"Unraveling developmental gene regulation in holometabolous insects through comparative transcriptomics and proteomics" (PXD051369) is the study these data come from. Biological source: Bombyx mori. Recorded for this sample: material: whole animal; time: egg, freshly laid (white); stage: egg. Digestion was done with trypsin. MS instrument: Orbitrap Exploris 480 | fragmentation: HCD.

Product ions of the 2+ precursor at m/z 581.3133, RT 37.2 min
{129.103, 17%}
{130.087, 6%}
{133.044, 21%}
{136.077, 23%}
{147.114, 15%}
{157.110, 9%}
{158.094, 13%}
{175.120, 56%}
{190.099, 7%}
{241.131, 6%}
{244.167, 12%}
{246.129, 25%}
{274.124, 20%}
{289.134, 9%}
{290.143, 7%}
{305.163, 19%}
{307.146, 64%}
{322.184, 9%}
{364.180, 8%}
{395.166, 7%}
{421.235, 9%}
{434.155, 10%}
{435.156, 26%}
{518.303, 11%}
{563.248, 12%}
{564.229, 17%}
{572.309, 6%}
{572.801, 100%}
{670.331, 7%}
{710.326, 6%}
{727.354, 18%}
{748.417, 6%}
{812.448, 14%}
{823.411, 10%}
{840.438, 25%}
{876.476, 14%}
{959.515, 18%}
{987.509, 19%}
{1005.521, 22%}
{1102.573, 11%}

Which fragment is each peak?
y1-H2O = 157.110, y1-NH3 = 158.094, y1 = 175.120, y2-NH3 = 305.163, b6 2+ = 364.180, precursor-H2O 2+ = 572.309, precursor-NH3 2+ = 572.801, b5 = 670.331, b6-NH3 = 710.326, b6 = 727.354, y6 = 748.417, a7 = 812.448, b7-NH3 = 823.411, b7 = 840.438, y7 = 876.476, a8 = 959.515, b8 = 987.509, y8 = 1005.521

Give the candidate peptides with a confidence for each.
- REQQQGLFR - 99%

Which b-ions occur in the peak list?
b5, b6, b7 and b8.

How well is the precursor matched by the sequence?
Calculation gives m/z 581.3098, hence an error of +6.0 ppm.